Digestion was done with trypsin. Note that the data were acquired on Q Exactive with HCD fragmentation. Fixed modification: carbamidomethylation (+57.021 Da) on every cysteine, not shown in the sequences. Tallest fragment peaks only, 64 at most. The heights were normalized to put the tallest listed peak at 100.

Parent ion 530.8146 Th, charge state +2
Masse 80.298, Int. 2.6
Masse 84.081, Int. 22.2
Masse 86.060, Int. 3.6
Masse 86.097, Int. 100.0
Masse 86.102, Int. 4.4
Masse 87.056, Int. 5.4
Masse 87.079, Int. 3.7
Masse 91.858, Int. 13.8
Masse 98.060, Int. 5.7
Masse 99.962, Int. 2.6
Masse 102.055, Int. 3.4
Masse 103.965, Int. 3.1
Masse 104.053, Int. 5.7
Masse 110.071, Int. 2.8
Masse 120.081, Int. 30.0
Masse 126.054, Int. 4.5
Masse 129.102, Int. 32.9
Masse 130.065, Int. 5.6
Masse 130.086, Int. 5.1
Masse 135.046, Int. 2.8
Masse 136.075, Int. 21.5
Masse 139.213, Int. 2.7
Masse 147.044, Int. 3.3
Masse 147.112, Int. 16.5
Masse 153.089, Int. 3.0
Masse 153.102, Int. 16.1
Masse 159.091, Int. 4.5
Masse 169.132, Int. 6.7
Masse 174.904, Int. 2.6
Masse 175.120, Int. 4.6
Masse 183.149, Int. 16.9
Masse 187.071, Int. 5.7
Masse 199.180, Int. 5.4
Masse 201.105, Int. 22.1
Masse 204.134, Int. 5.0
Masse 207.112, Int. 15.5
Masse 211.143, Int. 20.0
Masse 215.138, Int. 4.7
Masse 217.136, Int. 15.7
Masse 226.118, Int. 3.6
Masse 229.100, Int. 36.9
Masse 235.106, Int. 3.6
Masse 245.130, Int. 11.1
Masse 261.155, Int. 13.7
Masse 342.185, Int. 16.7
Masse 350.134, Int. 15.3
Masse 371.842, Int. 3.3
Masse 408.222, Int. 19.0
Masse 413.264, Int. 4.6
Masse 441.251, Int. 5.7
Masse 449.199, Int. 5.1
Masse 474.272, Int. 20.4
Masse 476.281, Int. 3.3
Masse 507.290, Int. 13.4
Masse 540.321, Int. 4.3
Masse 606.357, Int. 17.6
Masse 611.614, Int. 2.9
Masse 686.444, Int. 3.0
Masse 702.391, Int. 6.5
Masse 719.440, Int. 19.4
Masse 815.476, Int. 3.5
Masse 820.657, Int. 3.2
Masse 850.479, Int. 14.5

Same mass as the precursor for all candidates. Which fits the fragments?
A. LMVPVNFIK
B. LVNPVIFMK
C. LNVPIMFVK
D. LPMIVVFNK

Option D, LPMIVVFNK. Ion matches (b and y): 6 for A, 2 for B, 2 for C and 10 for D.

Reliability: 0.99
Ions assigned: Imm-K-NH3 = 84.081, Imm-L/I = 86.097, Imm-N = 87.056, Imm-M = 104.053, Imm-F = 120.081, y1-H2O = 129.102, y1-NH3 = 130.086, y1 = 147.112, a2 = 183.149, int PM-CO = 201.105, b2 = 211.143, int MI-CO = 217.136, int PM = 229.100, int MI = 245.130, y2 = 261.155, b3 = 342.185, y3 = 408.222, int PMIV = 441.251, y8++ = 474.272, y4 = 507.290, int PMIVV = 540.321, y5 = 606.357, y6 = 719.440, y7 = 850.479